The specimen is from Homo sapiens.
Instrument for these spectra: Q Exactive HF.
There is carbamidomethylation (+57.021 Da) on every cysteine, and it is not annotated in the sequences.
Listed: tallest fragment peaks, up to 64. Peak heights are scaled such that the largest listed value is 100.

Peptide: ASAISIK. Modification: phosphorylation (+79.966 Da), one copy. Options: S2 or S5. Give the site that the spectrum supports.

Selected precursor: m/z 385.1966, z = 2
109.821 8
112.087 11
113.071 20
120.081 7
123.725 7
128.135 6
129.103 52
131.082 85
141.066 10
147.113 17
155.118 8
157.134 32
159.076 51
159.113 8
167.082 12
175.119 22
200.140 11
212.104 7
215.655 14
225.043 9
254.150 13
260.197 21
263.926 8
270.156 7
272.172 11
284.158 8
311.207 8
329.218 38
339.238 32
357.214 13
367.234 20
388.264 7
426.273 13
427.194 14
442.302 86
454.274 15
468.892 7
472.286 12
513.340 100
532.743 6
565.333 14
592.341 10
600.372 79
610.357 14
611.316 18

Site = S5; peptide = ASAIS(+79.97)IK. Ion evidence (b2 at 159.076, y3 at 427.194 and y5 at 611.316) fits S5, not S2.

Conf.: firm, 98%
Peak identities: y1-H2O at 129.10 | a2 at 131.08 | b2-H2O at 141.07 | y1 at 147.11 | b2 at 159.08 | b3-H2O at 212.10 | y2 at 260.20 | y3-H3PO4 at 329.22 | y3 at 427.19 | y4-H3PO4 at 442.30 | y5-H3PO4 at 513.34 | y6-H3PO4 at 600.37 | y5 at 611.32